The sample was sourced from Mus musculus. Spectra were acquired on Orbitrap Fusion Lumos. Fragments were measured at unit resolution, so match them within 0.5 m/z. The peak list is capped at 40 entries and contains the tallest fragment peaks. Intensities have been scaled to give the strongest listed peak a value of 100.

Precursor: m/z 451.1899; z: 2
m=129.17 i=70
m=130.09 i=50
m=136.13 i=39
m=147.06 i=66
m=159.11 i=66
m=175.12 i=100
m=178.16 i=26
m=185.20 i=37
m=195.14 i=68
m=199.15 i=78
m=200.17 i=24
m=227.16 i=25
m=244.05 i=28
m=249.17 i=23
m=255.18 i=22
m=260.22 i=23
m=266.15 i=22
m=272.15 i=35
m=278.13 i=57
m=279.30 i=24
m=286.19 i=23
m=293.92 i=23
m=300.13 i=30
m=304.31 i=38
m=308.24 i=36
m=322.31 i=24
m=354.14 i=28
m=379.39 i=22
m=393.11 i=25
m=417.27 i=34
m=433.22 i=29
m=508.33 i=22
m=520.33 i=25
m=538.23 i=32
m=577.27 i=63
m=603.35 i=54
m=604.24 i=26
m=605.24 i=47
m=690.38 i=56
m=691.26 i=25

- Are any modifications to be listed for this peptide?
  Yes. To report: phosphorylation on S3.

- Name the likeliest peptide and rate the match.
  LLS[Phospho]DDMK, almost certain

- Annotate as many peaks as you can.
  y1-H2O at 129.17, y1 at 147.06, a2 at 199.15, b2 at 227.16, y2-H2O at 260.22, y2 at 278.13, y3 at 393.11, y4 at 508.33, y5-H3PO4 at 577.27, y6-H3PO4 at 690.38, y6-H3PO4 M+1 at 691.26

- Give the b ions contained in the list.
  b2.